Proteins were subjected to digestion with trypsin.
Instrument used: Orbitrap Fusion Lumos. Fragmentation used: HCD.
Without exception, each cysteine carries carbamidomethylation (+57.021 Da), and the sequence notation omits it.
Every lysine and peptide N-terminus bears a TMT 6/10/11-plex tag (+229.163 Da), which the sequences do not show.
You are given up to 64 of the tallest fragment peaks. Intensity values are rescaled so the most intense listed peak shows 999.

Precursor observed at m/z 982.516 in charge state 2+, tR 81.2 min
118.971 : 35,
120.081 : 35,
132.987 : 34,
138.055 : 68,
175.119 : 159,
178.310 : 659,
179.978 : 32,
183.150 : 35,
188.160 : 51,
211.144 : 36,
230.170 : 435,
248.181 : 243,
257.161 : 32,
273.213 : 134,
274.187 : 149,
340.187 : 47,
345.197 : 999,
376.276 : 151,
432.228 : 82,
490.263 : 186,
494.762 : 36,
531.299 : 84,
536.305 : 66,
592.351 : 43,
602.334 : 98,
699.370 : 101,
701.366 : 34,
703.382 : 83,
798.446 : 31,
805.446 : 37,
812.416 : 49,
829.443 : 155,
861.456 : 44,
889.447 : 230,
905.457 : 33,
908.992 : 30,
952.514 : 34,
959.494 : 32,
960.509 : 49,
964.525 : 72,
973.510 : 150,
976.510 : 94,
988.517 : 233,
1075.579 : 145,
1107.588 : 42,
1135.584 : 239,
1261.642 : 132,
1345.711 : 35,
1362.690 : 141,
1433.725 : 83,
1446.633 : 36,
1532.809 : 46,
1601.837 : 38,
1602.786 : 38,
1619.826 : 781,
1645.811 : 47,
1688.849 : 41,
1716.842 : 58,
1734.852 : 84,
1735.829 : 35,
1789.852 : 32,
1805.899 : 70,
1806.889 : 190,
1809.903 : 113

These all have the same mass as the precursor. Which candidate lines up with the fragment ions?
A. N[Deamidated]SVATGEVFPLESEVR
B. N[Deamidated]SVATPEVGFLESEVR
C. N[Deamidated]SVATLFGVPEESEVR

A

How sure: 99%
Explained peaks: 120.081 (F immonium) | 175.119 (y1) | 183.150 (internal PL-CO) | 211.144 (internal PL) | 230.170 (whole tag) | 257.161 (y2-NH3) | 274.187 (y2) | 340.187 (internal PLE) | 345.197 (b1) | 432.228 (b2) | 490.263 (y4) | 531.299 (b3) | 602.334 (b4) | 703.382 (b5) | 812.416 (y7-NH3) | 829.443 (y7) | 861.456 (a7) | 889.447 (b7) | 973.510 (precursor-H2O²⁺) | 976.510 (y8) | 988.517 (b8) | 1075.579 (y9) | 1107.588 (a9) | 1135.584 (b9) | 1261.642 (y11) | 1345.711 (b11) | 1362.690 (y12) | 1433.725 (y13) | 1532.809 (y14) | 1619.826 (y15)